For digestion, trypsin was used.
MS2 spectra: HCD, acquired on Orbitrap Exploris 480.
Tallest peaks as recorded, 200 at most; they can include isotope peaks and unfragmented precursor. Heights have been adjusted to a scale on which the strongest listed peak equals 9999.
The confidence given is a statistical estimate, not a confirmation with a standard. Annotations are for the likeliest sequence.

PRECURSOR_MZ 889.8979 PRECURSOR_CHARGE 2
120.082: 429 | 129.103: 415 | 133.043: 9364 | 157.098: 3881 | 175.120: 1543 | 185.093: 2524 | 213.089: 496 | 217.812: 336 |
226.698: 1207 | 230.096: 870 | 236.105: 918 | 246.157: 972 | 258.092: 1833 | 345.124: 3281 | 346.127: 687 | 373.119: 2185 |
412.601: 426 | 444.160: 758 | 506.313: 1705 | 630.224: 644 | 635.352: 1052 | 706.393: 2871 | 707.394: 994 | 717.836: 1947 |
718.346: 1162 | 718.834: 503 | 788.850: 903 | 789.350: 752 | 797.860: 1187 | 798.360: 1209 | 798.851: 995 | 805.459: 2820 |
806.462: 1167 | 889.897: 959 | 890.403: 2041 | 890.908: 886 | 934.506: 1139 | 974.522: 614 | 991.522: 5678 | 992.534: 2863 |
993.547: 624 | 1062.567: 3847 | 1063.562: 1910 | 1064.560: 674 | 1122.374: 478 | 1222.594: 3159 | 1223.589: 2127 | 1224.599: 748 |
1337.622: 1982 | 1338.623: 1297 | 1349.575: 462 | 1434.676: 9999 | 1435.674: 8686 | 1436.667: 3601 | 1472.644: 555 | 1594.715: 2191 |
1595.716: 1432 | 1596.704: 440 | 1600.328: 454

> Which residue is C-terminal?
Residue: arginine (R).

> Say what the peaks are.
175.120 (y1), 246.157 (y2), 506.313 (y4), 635.352 (y5), 706.393 (y6), 805.459 (y7), 934.506 (y8), 991.522 (y9), 1062.567 (y10), 1222.594 (y11), 1337.622 (y12), 1434.676 (y13), 717.836 (y13++), 1594.715 (y14), 797.860 (y14++), 185.093 (b2), 345.124 (b3), 788.850 (y14-H2O++), 157.098 (a2), 889.897 (parent++), 213.089 (int PD), 230.096 (int PC[Carbamidomethyl]-CO), 258.092 (int PC[Carbamidomethyl]), 373.119 (int C[Carbamidomethyl]PD), 444.160 (int PDC[Carbamidomethyl]A), 630.224 (int PDC[Carbamidomethyl]AGE), 120.082 (immonium F), 133.043 (immonium C(cam)), 346.127 (b3 isotope), 707.394 (y6 isotope), 789.350 (y14-H2O++ isotope), 798.360 (y14++ isotope), 806.462 (y7 isotope), 890.403 (parent++ isotope), 890.908 (parent++ 2nd isotope), 992.534 (y9 isotope), 1063.562 (y10 isotope), 1064.560 (y10 2nd isotope), 1223.589 (y11 isotope), 1224.599 (y11 2nd isotope), 1338.623 (y12 isotope), 1435.674 (y13 isotope), 1436.667 (y13 2nd isotope), 1595.716 (y14 isotope)

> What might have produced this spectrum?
{"SPC[Carbamidomethyl]PDC[Carbamidomethyl]AGEVAEFLAR": 0.99}